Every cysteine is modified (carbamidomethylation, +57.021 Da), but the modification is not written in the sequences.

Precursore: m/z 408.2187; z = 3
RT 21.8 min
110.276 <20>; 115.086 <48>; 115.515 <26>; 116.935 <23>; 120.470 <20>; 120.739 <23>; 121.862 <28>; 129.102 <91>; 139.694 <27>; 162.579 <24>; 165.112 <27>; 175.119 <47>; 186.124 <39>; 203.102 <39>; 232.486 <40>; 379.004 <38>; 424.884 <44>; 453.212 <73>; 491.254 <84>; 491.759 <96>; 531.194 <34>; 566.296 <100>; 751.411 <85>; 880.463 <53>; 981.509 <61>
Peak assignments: 175.119 y1, 453.212 y3, 566.296 y4, 751.411 y6, 880.463 y7, 981.509 y8, 491.254 y8++, 115.086 a2, 186.124 int. GK, 491.759 y8++ isotope
Call: AAVTEGKLYDR
ID confidence: 0.99
Close rivals: none in contention
Mods: none | Chemical formula: C53H87N15O18 | Calculated mass: 1221.6354 Da | Intensity explained: 58% | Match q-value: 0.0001 | Source protein: Calsyntenin-3 (CLSTN3, Q9BQT9) | Position in protein: 152-162 | Taxon: Homo sapiens | Observed mass: 1221.634 Da | Order taken from the database: A1-V3, G6-K7, Y9-D10

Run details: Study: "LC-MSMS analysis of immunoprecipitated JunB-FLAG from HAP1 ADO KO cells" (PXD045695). The sample under study is from Homo sapiens. Conditions of this sample: strain: HAP1; material: cells; genotype: ADO knockout, transfected with JUNB-FLAG plasmid; health: chronic myelogenous leukemia derived cell line; treatment: non-targeting control siRNA; dose: 25 nM siRNA; medium: IMDM; extract: JUNB-FLAG immunoprecipitation (Flag-Trap), Arg-C digest. Note that the data were acquired on Orbitrap Eclipse with HCD fragmentation.